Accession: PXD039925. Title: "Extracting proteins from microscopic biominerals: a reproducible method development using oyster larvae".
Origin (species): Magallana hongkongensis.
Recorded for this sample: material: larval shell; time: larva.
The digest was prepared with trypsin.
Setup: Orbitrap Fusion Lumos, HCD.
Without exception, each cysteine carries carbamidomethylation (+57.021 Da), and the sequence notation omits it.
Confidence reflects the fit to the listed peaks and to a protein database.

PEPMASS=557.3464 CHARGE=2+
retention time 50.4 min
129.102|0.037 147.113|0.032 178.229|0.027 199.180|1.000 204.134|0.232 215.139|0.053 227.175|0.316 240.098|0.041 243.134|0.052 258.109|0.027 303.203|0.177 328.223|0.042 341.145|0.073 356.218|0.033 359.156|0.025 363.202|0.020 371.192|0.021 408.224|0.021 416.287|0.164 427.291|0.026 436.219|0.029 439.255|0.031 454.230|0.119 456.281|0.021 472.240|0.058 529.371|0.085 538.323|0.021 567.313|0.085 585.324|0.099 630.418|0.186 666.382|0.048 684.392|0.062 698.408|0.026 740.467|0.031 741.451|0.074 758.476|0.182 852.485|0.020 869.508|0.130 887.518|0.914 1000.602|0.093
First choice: LIEQTLLVGK (confidence 0.99)
Modifications: none
Elemental formula: C51H92N12O15
Calculated monoisotopic mass: 1112.6805 Da
Matched intensity: 92%
Order taken from the database: none
Ions assigned:
129.102|0.037 [y1-18] 147.113|0.032 [y1] 178.229|0.027 [unknown] 199.180|1.000 [a2] 204.134|0.232 [y2] 215.139|0.053 [internal-TL] 227.175|0.316 [b2] 240.098|0.041 [internal-EQ-18] 243.134|0.052 [internal-IE] 258.109|0.027 [internal-EQ] 303.203|0.177 [y3] 328.223|0.042 [a3] 341.145|0.073 [internal-EQT-18] 356.218|0.033 [b3] 359.156|0.025 [internal-EQT] 363.202|0.020 [unknown] 371.192|0.021 [internal-IEQ] 408.224|0.021 [unknown] 416.287|0.164 [y4] 427.291|0.026 [internal-TLLV] 436.219|0.029 [unknown] 439.255|0.031 [unknown] 454.230|0.119 [unknown] 456.281|0.021 [internal-QTLL] 472.240|0.058 [internal-IEQT] 529.371|0.085 [y5] 538.323|0.021 [unknown] 567.313|0.085 [b5-18] 585.324|0.099 [b5] 630.418|0.186 [y6] 666.382|0.048 [unknown] 684.392|0.062 [unknown] 698.408|0.026 [b6] 740.467|0.031 [y7-18] 741.451|0.074 [y7-17] 758.476|0.182 [y7] 852.485|0.020 [unknown] 869.508|0.130 [y8-18] 887.518|0.914 [y8] 1000.602|0.093 [y9]